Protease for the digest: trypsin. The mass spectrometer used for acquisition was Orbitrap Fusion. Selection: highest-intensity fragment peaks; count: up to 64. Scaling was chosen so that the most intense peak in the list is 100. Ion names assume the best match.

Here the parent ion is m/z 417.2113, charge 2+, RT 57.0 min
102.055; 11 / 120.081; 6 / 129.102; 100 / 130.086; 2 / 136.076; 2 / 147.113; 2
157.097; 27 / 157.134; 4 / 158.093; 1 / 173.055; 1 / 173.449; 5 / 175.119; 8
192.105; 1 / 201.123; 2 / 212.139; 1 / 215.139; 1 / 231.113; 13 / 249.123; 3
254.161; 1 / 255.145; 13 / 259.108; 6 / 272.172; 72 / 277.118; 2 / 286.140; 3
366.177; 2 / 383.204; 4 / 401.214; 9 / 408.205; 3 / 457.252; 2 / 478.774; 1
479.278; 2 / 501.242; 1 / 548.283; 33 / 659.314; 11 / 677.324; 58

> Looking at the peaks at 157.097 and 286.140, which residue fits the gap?
Gap of 129.043 observed, consistent with residue mass 129.043 for glutamate (E).

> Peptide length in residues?
It has 7 residues.

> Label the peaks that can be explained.
175.119 (y1 +R), 272.172 (y2 +P), 401.214 (y3 +E), 548.283 (y4 +F), 677.324 (y5 +E), 157.097 (b2 +GV), 286.140 (b3 +E), 158.093 (y1-NH3), 254.161 (y2-H2O), 255.145 (y2-NH3), 383.204 (y3-H2O), 129.102 (a2), 408.205 (parent-H2O++), 249.123 (EF-CO internal), 259.108 (EF-H2O internal), 277.118 (EF internal), 102.055 (Imm-E), 120.081 (Imm-F)

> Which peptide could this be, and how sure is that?
GVEFEPR (almost certain)